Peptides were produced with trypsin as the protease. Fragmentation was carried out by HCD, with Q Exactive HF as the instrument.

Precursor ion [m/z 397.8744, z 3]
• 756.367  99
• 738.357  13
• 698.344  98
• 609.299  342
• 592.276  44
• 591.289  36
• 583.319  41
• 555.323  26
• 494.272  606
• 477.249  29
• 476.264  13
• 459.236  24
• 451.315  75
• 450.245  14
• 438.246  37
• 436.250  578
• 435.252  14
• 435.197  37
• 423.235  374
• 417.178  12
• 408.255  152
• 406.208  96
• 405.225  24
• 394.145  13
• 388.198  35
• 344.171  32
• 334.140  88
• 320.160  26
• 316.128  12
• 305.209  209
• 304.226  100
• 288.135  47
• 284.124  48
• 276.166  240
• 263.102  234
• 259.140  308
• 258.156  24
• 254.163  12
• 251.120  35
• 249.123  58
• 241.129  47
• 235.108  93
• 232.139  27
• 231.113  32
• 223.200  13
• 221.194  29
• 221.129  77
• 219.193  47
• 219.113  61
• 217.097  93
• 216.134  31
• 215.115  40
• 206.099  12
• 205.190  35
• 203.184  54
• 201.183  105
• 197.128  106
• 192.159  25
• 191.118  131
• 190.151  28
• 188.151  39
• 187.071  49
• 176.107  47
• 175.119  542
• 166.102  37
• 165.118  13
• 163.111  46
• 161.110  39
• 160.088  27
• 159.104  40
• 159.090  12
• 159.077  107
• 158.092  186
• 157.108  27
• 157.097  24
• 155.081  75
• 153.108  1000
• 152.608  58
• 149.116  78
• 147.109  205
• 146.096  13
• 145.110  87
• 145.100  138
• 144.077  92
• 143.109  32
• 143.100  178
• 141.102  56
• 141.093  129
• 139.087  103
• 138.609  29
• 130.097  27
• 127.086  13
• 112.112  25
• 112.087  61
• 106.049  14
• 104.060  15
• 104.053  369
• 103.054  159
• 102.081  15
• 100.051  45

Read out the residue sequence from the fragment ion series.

For the precursor at m/z 397.8744 in charge state 3+, the neutral mass is 1190.601 Da.

y ladder, read from the C-terminal end, beginning with water plus a proton (19.018):
y1 175.119: +156.101 = R
y2 276.166: +101.047 = T
y3 423.235: +147.069 = F
y4 494.272: +71.037 = A
y5 609.299: +115.027 = D
y6 756.367: +147.068 = F
Subtracting the last y ion from MH+: 435.24 = M with the terminal +304.21

The b series goes from the N-terminus, and its starting value is a proton (1.007):
b1 436.250: +435.243 = M with the terminal +304.21
b2 583.319: +147.069 = F
b3 698.344: +115.025 = D

Spectrum assigned to (+304.21)-MFDAFTR (calc. 1190.606 Da).

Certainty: 99%
Identified fragments: 494.272 is y4 | 436.250 is b1 | 175.119 is y1 | 423.235 is y3 | 104.053 is immonium M | 609.299 is y5 | 259.140 is y2-NH3 | 276.166 is y2 | 263.102 is int(FD) | 158.092 is y1-NH3 | 408.255 is a1 | 191.118 is int(AF-CO) | 159.077 is int(DA-CO) | 756.367 is y6 | 698.344 is b3 | 406.208 is y3-NH3 | 235.108 is int(FD-CO) | 334.140 is int(FDA) | 221.129 is int(FT-CO) | 219.113 is int(AF) | 112.087 is immonium R-NH3 | 249.123 is int(FT) | 187.071 is int(DA) | 592.276 is y5-NH3 | 583.319 is b2 | 591.289 is y5-H2O | 231.113 is int(FT-H2O) | 477.249 is y4-NH3 | 157.108 is y1-H2O | 555.323 is a2 | 320.160 is int(AFT) | 405.225 is y3-H2O | 258.156 is y2-H2O | 738.357 is y6-H2O | 476.264 is y4-H2O